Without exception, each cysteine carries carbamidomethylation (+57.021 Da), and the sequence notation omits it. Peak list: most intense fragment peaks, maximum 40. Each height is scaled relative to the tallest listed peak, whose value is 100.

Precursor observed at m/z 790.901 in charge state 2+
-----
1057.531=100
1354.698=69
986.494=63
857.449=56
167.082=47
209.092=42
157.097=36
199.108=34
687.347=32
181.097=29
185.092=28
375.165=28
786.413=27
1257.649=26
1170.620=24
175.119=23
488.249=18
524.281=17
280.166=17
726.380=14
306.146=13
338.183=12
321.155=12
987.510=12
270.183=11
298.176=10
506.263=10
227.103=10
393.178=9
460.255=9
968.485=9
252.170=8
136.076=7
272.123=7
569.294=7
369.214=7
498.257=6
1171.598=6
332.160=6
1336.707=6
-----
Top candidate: EPPSLAEAVYSVYR, 99%
Mods: none; Elemental formula: C72H109N17O23; Theoretical neutral mass: 1579.7882 Da; Share of listed intensity explained: 84%; Measured neutral mass: 1579.787 Da; Order taken from the database: L5-A6, S11-V12
Fragment annotation:
mz,ion
136.076,immonium Y
157.097,PS-CO internal
167.082,PS-H2O internal
175.119,y1
185.092,PS internal
199.108,a2
209.092,b2-H2O
227.103,b2
272.123,AEA internal
280.166,PSL-H2O internal
298.176,PSL internal
306.146,b3-H2O
321.155,y2-NH3
338.183,y2
369.214,PSLA internal
393.178,b4-H2O
498.257,PSLAE internal
506.263,b5-H2O
569.294,PSLAEA internal
687.347,y5
726.380,y13++
786.413,y6
857.449,y7
968.485,y8-H2O
986.494,y8
1057.531,b10
1170.620,y10
1257.649,y11
1336.707,y12-H2O
1354.698,y12

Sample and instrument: Sample details: run type: standard. Tandem mass spectra were obtained by HCD. Source: synthetic peptides.